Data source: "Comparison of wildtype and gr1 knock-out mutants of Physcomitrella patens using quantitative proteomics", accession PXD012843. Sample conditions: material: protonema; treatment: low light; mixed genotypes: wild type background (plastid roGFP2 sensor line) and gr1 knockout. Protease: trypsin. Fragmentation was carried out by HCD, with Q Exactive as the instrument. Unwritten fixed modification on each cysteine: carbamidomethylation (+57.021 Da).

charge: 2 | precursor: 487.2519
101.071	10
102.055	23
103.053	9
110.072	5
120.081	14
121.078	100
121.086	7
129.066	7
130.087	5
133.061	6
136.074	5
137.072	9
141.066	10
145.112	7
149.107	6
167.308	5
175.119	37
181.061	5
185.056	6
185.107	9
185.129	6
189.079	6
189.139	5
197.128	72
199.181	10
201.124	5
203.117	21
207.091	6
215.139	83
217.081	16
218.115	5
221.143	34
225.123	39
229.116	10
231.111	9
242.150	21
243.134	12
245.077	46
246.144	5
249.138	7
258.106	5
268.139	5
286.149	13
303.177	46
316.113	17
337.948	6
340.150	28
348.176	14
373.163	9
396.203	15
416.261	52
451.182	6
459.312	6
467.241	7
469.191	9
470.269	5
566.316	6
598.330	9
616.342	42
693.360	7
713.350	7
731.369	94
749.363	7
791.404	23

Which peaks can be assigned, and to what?
175.12: y1 +R, 303.18: y2 +Q, 416.26: y3 +L, 616.34: y5 +EA, 731.37: y6 +D, 243.13: b2 +EL, 286.15: y2-NH3, 470.27: y4-NH3, 598.33: y5-H2O, 713.35: y6-H2O, 225.12: b2-H2O, 340.15: b3-H2O, 469.19: b4-H2O, 102.06: a1, 215.14: a2, 185.13: internal-AL, 201.12: internal-LD-CO, 217.08: internal-DE-CO, 229.12: internal-LD, 242.15: internal-LQ, 245.08: internal-DE, 316.11: internal-DEA, 101.07: immonium Q

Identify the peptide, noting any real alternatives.
* ELDEALQR (99%)

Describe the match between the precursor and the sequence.
Against the calculated m/z of 487.2511, the error is +1.7 ppm.